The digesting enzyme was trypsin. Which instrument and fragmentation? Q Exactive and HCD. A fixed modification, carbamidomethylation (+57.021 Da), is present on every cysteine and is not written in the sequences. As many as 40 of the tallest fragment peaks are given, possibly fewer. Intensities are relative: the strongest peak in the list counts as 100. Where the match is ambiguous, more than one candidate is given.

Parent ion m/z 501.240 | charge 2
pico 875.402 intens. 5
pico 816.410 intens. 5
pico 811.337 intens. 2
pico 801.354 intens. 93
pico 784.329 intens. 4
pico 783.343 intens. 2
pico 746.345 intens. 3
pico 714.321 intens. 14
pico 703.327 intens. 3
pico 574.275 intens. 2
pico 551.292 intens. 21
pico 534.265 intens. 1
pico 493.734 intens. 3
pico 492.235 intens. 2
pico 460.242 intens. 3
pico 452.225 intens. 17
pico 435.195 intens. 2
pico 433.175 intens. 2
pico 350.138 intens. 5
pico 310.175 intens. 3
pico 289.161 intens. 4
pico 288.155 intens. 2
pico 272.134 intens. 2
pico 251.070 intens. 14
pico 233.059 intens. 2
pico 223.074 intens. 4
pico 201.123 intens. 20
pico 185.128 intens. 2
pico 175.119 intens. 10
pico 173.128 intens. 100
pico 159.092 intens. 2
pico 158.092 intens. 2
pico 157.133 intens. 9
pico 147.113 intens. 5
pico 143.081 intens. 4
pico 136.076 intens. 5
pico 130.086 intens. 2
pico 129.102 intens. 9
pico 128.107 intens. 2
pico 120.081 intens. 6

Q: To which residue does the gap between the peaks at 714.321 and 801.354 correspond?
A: The gap equals 87.033 and corresponds to serine (S), which has a residue mass of 87.032.

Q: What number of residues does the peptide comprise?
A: Peptide length = 8 residues.

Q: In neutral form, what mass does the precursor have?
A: 1000.465 Da, the result of (m/z minus 1.00728) times 2.

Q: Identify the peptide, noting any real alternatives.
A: SLSM[Dioxidation]VYNR (prob. 0.90)

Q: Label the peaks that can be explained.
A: [(136.08, "Y immonium"), (158.09, "y1-NH3"), (173.13, "a2"), (175.12, "y1"), (201.12, "b2"), (223.07, "internal SM[Dioxidation]-CO"), (233.06, "internal SM[Dioxidation]-H2O"), (251.07, "internal SM[Dioxidation]"), (272.13, "y2-NH3"), (288.16, "b3"), (289.16, "y2"), (350.14, "internal SM[Dioxidation]V"), (433.18, "b4-H2O"), (435.20, "y3-NH3"), (452.23, "y3"), (492.24, "precursor-H2O^2"), (534.27, "y4-NH3"), (551.29, "y4"), (714.32, "y5"), (783.34, "y6-H2O"), (784.33, "y6-NH3"), (801.35, "y6")]

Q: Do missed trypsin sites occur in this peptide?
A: Missed sites: 0.

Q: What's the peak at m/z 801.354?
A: The annotation at m/z 801.354 is y6, which stands for the last 6 residues (SMVYNR), charge 1+.

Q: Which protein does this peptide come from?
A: ATP synthase gamma chain 1, chloroplastic (ATPC1, Q01908), residues 345 to 352; it is shared, with other genes numbering 2.

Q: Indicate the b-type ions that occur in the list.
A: b2 and b3.